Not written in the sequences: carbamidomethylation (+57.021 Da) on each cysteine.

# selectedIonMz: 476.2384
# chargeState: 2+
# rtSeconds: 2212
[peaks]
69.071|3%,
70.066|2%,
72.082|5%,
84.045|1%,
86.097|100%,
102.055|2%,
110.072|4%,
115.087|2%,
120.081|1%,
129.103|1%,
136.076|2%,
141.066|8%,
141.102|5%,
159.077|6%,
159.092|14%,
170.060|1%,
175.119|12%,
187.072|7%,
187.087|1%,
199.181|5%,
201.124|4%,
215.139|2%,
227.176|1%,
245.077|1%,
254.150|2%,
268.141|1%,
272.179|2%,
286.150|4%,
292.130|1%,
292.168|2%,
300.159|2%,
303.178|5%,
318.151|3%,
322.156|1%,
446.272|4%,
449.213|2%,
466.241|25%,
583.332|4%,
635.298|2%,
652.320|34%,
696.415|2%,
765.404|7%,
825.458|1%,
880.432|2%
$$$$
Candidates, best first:
#1 ADIWYQR	0.99
Modifications: none
Monoisotopic mass: 950.4610 Da
Error: +1.3 ppm
Share of listed intensity explained: 78%
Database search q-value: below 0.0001
Neutral mass: 950.462 Da
Peaks accounted for:
175.119,y1
303.178,y2
466.241,y3
652.320,y4
765.404,y5
880.432,y6
187.072,b2
300.159,b3
286.150,y2-17
449.213,y3-17
635.298,y4-17
318.151,y4-17^2
159.077,a2
292.130,int. YQ
84.045,imm. Q-17
86.097,imm. L/I
136.076,imm. Y
159.092,imm. W

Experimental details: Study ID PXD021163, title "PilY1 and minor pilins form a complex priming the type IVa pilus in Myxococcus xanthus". organism=Myxococcus xanthus DK 1622. Recorded for this sample: strain: DK1622 derivative. Cleaved with trypsin. MS/MS acquired on Q Exactive.